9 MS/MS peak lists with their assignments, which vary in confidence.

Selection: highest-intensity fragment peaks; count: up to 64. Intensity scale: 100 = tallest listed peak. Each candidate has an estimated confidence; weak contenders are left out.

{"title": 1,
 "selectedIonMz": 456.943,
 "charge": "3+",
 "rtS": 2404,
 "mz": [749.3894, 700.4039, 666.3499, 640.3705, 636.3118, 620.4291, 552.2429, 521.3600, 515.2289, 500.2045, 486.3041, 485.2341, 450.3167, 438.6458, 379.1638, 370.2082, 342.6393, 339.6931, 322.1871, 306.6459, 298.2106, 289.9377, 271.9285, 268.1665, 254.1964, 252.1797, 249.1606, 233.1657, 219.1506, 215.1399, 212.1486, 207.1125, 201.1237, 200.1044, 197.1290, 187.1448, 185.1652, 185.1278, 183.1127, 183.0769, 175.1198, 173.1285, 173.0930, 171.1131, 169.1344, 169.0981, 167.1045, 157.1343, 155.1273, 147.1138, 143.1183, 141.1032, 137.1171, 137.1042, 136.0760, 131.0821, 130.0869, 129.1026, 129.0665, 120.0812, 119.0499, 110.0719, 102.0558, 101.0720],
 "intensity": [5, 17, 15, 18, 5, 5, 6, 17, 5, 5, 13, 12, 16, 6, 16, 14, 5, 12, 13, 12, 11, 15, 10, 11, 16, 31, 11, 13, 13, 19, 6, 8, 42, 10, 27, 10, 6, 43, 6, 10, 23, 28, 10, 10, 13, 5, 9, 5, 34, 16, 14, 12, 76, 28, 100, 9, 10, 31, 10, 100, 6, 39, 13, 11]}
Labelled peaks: 155.13: y1 +K(+8) | 254.20: y2 +V | 450.32: y4 +PV | 521.36: y5 +A | 620.43: y6 +V | 636.31: b6 | 749.39: b7 +L | 137.12: y1-H2O
Hits: {"TK(+8)APDDLVAPVVK(+8)": "70%"}
Measured neutral mass: 1367.807 Da

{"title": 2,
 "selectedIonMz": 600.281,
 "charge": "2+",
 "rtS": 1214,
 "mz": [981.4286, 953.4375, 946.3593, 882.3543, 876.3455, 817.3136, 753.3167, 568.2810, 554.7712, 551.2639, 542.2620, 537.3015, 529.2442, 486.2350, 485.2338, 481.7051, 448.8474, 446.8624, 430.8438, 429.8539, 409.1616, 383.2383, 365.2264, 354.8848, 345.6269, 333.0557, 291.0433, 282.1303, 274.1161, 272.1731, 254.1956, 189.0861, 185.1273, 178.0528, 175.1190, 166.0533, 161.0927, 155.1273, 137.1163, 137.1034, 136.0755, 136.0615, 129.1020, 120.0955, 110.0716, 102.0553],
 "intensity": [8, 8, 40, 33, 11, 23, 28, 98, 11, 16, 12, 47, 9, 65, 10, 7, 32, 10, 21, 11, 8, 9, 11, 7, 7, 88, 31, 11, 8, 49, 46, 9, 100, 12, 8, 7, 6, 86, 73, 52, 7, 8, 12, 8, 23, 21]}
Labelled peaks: 155.13: y1 +K(+8) | 254.20: y2 +V | 383.24: y3 +E | 542.26: b4 | 817.31: b6 +C(cam)D | 409.16: b6++ | 946.36: b7 +E | 137.12: y1-H2O | 365.23: y3-H2O | 753.32: b6-CH4SO | 981.43: b8-CH4SO | 568.28: prec-CH4SO++ | 102.06: imm(E)
Hits: {"M(ox)R(+10)EVC(cam)DEVK(+8)": "99%"}
Chemical formula: C34[13C]12H80N8[15N]6O18S2
Calculated mass: 1198.5441 Da
Bonds covered: 4 of 8
Measured neutral mass: 1198.547 Da

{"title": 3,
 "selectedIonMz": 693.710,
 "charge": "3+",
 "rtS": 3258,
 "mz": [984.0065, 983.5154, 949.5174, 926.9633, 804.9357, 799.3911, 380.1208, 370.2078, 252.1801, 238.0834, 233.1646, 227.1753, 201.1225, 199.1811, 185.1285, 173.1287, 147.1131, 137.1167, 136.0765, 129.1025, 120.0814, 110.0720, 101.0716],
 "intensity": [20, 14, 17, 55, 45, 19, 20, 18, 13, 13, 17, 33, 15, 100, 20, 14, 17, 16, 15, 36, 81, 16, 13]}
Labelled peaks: 185.13: y1 +R(+10) | 370.21: y3 +NA | 799.39: y7 | 804.94: y14++ | 926.96: y16++ +ED | 983.52: y17++ +I | 227.18: b2 +II | 949.52: b8 | 199.18: a2 | 173.13: internal TV-CO | 201.12: internal TV | 101.07: imm(Q) | 120.08: imm(F)
Hits: {"IIEDLR(+10)AQIFANTVDNAR(+10)": "90%"}
Chemical formula: C77[13C]12H147N19[15N]8O29
Calculated mass: 2078.1023 Da
Bonds covered: 7 of 17
Measured neutral mass: 2078.108 Da

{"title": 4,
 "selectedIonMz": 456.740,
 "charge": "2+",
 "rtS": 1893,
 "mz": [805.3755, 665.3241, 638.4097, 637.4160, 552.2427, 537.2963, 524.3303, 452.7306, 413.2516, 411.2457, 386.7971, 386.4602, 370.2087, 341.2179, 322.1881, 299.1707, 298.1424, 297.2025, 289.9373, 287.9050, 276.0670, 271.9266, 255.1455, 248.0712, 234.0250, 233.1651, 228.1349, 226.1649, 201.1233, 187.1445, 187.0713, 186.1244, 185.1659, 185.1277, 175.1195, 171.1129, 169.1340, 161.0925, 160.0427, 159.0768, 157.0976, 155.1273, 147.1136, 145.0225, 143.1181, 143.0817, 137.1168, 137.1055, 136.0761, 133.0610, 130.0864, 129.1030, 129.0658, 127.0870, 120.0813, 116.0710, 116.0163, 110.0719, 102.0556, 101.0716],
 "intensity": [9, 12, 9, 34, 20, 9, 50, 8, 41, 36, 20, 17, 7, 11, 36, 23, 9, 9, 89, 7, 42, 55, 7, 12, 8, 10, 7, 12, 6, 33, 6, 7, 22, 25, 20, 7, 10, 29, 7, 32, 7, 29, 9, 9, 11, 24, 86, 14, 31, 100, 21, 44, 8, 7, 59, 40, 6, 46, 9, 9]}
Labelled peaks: 155.13: y1 +K(+8) | 226.16: y2 +A | 297.20: y3 +A | 411.25: y4 +N | 524.33: y5 +I | 637.42: y6 +L | 276.07: b2 +DC(cam) | 137.12: y1-H2O | 248.07: a2
Hits: {"DC(cam)LINAAK(+8)": "99%"}
Chemical formula: C31[13C]6H65N9[15N]2O13S
Calculated mass: 911.4626 Da
Bonds covered: 6 of 7
Measured neutral mass: 911.465 Da

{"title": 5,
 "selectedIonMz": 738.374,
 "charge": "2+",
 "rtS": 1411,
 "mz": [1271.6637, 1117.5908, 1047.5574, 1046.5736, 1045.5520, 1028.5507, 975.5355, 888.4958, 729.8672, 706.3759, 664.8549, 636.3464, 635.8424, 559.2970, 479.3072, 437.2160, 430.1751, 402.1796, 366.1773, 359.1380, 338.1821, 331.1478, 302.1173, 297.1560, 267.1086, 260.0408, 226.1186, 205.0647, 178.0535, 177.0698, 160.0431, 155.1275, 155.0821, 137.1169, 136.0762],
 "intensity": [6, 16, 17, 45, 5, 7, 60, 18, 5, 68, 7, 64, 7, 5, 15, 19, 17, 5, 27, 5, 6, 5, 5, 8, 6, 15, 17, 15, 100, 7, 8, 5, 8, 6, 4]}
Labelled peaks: 155.13: y1 +K(+8) | 479.31: y4 +PNL | 888.50: y8 | 975.54: y9 +S | 1046.57: y10 +A | 1117.59: y11 +A | 1271.66: y13 +PG | 636.35: y13++ | 664.85: y14++ +G | 205.06: b2 +M(ox)G | 302.12: b3 +P | 359.14: b4 +G | 430.18: b5 +A | 137.12: y1-H2O | 1028.55: y10-H2O | 366.18: b5-CH4SO | 437.22: b6-CH4SO | 177.07: a2 | 402.18: a5 | 706.38: prec-CH4SO++ | 729.87: prec-NH3++ | 155.08: internal GP | 226.12: internal PGA | 297.16: internal PGAA
Hits: {"M(ox)GPGAASGGER(+10)PNLK(+8)": "99%"}
Chemical formula: C47[13C]12H100N14[15N]6O21S
Calculated mass: 1474.7317 Da
Bonds covered: 9 of 14
Measured neutral mass: 1474.733 Da

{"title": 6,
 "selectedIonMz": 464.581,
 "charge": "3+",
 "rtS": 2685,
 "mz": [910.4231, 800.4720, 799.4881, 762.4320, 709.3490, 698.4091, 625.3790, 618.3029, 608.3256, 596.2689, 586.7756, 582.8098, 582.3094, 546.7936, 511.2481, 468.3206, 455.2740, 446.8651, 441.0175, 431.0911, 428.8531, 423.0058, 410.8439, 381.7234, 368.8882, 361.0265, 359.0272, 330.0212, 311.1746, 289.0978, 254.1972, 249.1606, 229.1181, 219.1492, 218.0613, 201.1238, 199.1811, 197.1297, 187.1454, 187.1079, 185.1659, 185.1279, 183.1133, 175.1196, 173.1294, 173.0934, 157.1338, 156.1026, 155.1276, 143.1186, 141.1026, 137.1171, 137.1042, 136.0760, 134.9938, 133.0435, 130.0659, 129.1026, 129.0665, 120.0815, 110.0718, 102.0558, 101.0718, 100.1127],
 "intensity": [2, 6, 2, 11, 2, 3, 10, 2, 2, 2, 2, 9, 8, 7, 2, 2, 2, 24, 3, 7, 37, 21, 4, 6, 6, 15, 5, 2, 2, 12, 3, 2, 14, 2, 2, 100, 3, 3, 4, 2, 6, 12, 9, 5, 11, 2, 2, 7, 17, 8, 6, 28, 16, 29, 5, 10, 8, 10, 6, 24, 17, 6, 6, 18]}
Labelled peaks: 155.13: y1 +K(+8) | 254.20: y2 +V | 455.27: y4 +SN | 625.38: y6 +GL | 762.43: y7 +H | 381.72: y7++ | 546.79: y10++ +GC(cam)I | 582.31: y11++ +A | 229.12: b2 +DL | 137.12: y1-H2O | 201.12: a2 | 289.10: internal AGC(cam) | 110.07: imm(H) | 133.04: imm(C(cam)) | 582.81: y11++ M+1
Hits: {"DLAGC(cam)IHGLSNVK(+8)": "99%"}
Chemical formula: C52[13C]6H98N16[15N]2O19S
Calculated mass: 1390.7118 Da
Bonds covered: 7 of 12
Measured neutral mass: 1390.721 Da

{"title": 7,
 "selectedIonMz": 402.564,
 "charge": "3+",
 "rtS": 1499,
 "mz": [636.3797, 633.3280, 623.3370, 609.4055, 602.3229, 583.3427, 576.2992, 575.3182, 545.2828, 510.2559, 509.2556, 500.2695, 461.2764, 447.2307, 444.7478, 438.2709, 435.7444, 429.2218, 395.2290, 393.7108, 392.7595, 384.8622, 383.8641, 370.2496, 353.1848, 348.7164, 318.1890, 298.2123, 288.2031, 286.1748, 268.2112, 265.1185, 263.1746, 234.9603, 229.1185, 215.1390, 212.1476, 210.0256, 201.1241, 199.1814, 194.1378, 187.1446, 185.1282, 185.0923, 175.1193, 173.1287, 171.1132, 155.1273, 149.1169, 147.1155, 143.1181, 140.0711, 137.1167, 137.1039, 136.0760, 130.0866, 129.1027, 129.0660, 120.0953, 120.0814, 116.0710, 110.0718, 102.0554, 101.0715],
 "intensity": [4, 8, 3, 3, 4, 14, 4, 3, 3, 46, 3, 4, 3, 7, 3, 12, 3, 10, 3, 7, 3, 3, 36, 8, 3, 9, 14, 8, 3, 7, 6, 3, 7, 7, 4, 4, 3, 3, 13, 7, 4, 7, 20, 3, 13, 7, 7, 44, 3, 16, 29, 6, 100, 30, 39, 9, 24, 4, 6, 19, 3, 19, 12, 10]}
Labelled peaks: 155.13: y1 +K(+8) | 318.19: y2 +Y | 447.23: y3 +E | 583.34: y4 +K(+8) | 348.72: y5++ +I | 395.23: b3 +LR(+10)D | 510.26: b4 +D | 623.34: b5 +I | 444.75: b7++ +K(+8)E | 137.12: y1-H2O | 429.22: y3-H2O | 263.17: b2-NH3 | 435.74: b7-H2O++ | 102.06: imm(E) | 136.08: imm(Y)
Hits: {"LR(+10)DDIK(+8)EYK(+8)": "99%"}
Chemical formula: C34[13C]18H86N6[15N]8O17
Calculated mass: 1204.6662 Da
Bonds covered: 6 of 8
Measured neutral mass: 1204.670 Da

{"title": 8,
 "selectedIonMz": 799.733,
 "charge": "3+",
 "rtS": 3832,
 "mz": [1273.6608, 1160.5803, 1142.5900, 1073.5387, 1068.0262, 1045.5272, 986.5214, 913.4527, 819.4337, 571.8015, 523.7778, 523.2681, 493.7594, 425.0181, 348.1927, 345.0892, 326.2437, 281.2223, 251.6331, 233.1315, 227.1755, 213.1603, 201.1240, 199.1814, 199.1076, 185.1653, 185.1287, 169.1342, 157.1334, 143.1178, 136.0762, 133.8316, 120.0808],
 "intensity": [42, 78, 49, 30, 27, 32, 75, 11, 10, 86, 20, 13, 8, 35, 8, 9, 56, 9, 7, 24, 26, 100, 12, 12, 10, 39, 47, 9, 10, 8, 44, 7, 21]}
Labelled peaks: 819.43: y6 | 1045.53: y8 +PE | 523.27: y8++ | 1142.59: y9 +P | 571.80: y9++ | 185.13: b2 +AL | 348.19: b3 +Y | 157.13: a2 | 120.08: imm(F) | 136.08: imm(Y)
Hits: {"ALYEGYATVTDAPPEC(cam)FLTLR(+10)": "80%"}
Measured neutral mass: 2396.177 Da

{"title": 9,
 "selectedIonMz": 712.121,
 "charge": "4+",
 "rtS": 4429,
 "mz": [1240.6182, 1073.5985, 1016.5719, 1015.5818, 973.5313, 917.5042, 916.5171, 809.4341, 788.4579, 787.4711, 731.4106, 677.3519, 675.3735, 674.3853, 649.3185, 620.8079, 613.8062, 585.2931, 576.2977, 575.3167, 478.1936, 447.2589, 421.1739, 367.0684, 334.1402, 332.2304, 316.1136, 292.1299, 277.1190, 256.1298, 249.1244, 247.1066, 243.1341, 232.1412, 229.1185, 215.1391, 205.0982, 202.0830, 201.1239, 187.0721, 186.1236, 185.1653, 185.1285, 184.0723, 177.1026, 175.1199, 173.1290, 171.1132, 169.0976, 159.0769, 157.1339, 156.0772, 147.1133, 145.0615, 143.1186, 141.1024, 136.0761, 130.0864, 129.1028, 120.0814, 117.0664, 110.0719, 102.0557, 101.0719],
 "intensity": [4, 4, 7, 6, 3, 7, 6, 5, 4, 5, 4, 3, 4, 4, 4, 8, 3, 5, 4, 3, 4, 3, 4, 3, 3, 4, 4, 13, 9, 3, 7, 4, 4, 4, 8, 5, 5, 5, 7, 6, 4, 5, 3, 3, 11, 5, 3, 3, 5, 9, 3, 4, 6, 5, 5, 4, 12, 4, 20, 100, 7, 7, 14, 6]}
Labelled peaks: 147.11: y1 +K | 332.23: y3 +GK | 575.32: y5 +EN | 674.39: y6 +V | 787.47: y7 +L | 916.52: y8 +E | 1015.58: y9 +V | 145.06: b2 +SG | 292.13: b3 +F | 421.17: b4 +E | 129.10: y1-H2O | 130.09: y1-NH3 | 117.07: a2 | 256.13: internal PAS | 316.11: internal GEE | 334.14: internal GFE | 102.06: imm(E) | 120.08: imm(F)
Hits: {"SGFEPASLK(cam)EEVGEEAIVELVENGKK": "10%", "SGFEPASLKE(cam)EVGEEAIVELVENGKK": "5%", "SGFEPASLKEE(cam)VGEEAIVELVENGKK": "5%", "SGFEPASLKEEVGEE(cam)AIVELVENGKK": "5%"}
The fragments leave the site open.
Measured neutral mass: 2844.455 Da

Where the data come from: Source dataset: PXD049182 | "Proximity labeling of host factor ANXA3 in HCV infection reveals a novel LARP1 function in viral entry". Sample conditions: organism: Homo sapiens; hepatitis C virus; strain: Huh7.5; material: cell lysate streptavidin pull-down; extract: biotinylated proteins, streptavidin enrichment, in-gel trypsin digest. The protease used was trypsin. MS instrument: Q Exactive | fragmentation: HCD.